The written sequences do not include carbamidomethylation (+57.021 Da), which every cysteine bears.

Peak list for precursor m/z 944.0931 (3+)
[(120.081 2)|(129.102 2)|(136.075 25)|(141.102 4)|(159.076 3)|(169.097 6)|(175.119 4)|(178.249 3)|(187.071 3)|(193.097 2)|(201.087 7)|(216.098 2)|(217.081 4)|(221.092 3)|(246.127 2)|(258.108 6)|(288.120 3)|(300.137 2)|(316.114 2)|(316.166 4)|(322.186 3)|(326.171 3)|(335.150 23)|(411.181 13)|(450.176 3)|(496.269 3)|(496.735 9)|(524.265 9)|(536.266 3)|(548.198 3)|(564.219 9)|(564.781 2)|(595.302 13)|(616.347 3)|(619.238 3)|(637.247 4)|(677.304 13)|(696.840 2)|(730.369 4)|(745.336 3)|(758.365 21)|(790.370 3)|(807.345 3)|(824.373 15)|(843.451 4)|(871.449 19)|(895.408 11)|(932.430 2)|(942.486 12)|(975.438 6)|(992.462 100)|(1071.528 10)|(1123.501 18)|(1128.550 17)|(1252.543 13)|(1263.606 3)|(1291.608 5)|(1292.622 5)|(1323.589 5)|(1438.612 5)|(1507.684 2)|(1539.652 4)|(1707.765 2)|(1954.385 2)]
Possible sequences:
1. CIHIAYIAEGYTDAEMPAFLNDCR, confident, 99%
PTMs: only the fixed ones; Precursor mass error: +0.5 ppm; Measured neutral mass: 2829.257 Da; Order not shown by the fragments: C1-H3
Assignments:
[(120.081 2) (Imm-F)|(129.102 2) (?)|(136.075 25) (Imm-Y)|(141.102 4) (internal PA-CO)|(159.076 3) (internal EG-CO)|(169.097 6) (internal PA)|(175.119 4) (y(1))|(178.249 3) (?)|(187.071 3) (internal EG)|(193.097 2) (internal GY-CO)|(201.087 7) (internal AE)|(216.098 2) (?)|(217.081 4) (y(3)-NH3++)|(221.092 3) (internal GY)|(246.127 2) (a(2))|(258.108 6) (internal AEG)|(288.120 3) (internal TDA)|(300.137 2) (internal MPA)|(316.114 2) (internal DAE)|(316.166 4) (internal PAF)|(322.186 3) (internal HIA)|(326.171 3) (?)|(335.150 23) (y(2))|(411.181 13) (b(3))|(450.176 3) (y(3))|(496.269 3) (a(4))|(496.735 9) (y(8)++)|(524.265 9) (b(4))|(536.266 3) (b(9)++)|(548.198 3) (?)|(564.219 9) (y(4))|(564.781 2) (b(10)++)|(595.302 13) (b(5))|(616.347 3) (?)|(619.238 3) (?)|(637.247 4) (?)|(677.304 13) (y(5))|(696.840 2) (b(12)++)|(730.369 4) (a(6))|(745.336 3) (b(13)-H2O++)|(758.365 21) (b(6))|(790.370 3) (?)|(807.345 3) (y(6)-NH3)|(824.373 15) (y(6))|(843.451 4) (a(7))|(871.449 19) (b(7))|(895.408 11) (y(7))|(932.430 2) (?)|(942.486 12) (b(8))|(975.438 6) (y(8)-NH3)|(992.462 100) (y(8))|(1071.528 10) (b(9))|(1123.501 18) (y(9))|(1128.550 17) (b(10))|(1252.543 13) (y(10))|(1263.606 3) (?)|(1291.608 5) (b(11))|(1292.622 5) (b(11) 13C)|(1323.589 5) (y(11))|(1438.612 5) (y(12))|(1507.684 2) (b(13))|(1539.652 4) (y(13))|(1707.765 2) (b(15))|(1954.385 2) (?)]

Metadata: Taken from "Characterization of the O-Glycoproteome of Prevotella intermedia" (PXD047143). Source organism: Prevotella intermedia ATCC 25611 = DSM 20706. Recorded for this sample: strain: ATCC 25611. Digestion enzyme: trypsin. Instrument | Orbitrap Fusion Lumos.